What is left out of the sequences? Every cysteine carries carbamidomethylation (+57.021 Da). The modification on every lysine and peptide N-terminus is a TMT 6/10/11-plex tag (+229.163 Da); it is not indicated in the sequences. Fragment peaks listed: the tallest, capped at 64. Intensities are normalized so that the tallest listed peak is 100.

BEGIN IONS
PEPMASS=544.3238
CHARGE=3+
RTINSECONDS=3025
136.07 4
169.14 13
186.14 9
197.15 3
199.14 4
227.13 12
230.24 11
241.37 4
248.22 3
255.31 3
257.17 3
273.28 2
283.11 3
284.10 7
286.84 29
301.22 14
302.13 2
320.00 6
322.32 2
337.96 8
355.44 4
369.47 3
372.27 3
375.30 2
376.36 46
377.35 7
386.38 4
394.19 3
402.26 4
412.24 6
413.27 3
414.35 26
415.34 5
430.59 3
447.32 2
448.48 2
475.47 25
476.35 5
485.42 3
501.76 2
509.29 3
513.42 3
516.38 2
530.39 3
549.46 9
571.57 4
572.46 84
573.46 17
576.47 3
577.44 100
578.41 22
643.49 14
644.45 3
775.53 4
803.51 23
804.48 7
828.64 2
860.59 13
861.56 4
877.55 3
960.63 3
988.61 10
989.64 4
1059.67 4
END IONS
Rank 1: ALYPEGQAPVK (confidence 99%)
PTMs: only the fixed ones | Formula: C70[13C]8H125N15[15N]2O20 | Calculated monoisotopic mass: 1629.9496 Da | Precursor mass error: -0.0 ppm | Intensity explained: 77% | Bonds covered: 10 of 10 | Taxon: Homo sapiens | Cleavage: one end was not made by the enzyme | Order taken from the database: none
Fragment annotation:
376.36	y1 +K
475.47	y2 +V
572.46	y3 +P
286.84	y3 2+
643.49	y4 +A
322.32	y4 2+
828.64	y6 +GQ
301.22	b1 +A
414.35	b2 +L
577.44	b3 +Y
337.96	b4 2+ +P
803.51	b5 +E
402.26	b5 2+
860.59	b6 +G
988.61	b7 +Q
1059.67	b8 +A
530.39	b8 2+
273.28	a1
549.46	a3
136.07	Imm-Y
377.35	y1 isotope
415.34	b2 isotope
476.35	y2 isotope
573.46	y3 isotope
578.41	b3 isotope
644.45	y4 isotope
804.48	b5 isotope
861.56	b6 isotope
989.64	b7 isotope

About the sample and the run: The sample was prepared from Homo sapiens. Cleavage enzyme: trypsin. Acquired on Orbitrap Fusion with HCD. Low-resolution MS/MS; allow 0.5 m/z on fragment masses.